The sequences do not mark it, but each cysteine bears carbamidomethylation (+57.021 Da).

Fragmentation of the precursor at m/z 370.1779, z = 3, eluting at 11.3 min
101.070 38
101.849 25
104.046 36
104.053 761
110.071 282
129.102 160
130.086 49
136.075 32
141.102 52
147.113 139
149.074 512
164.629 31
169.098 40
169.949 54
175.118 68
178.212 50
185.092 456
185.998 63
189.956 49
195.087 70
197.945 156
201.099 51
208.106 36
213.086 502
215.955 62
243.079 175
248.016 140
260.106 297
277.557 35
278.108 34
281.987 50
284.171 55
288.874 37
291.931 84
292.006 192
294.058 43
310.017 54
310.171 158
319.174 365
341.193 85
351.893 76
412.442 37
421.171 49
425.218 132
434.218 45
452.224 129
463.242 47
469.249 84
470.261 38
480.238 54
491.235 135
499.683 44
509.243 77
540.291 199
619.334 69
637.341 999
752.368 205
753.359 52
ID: MQPDPAQGHK (confident)
Cleavages seen: 8 of 9 | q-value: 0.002 | Precursor neutral mass: 1107.512 Da | Order not shown by the fragments: M1-Q2
Marked peaks:
147.113  y1
284.171  y2
341.193  y3
469.249  y4
540.291  y5
637.341  y6
319.174  y6++
752.368  y7
425.218  y8++
260.106  b2
129.102  y1-H2O
130.086  y1-NH3
452.224  y4-NH3
480.238  y9-H2O++
243.079  b2-NH3
141.102  internal-PA-CO
169.098  internal-PA
185.092  internal-PD-CO
195.087  internal-GH
213.086  internal-PD
491.235  internal-PAQGH
101.070  Q immonium
104.053  M immonium
110.071  H immonium
470.261  y4 isotope
753.359  y7 isotope

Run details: Synthetic tryptic peptide pools, 1 h LC gradient, Orbitrap Fusion Lumos, DDA with HCD, ion trap CID, ETD fragmentation methods. Experimental condition: run type: standard; material: synthetic tryptic peptide pool. How were the ions fragmented? By HCD. No biological sample was used; the peptides were synthesised.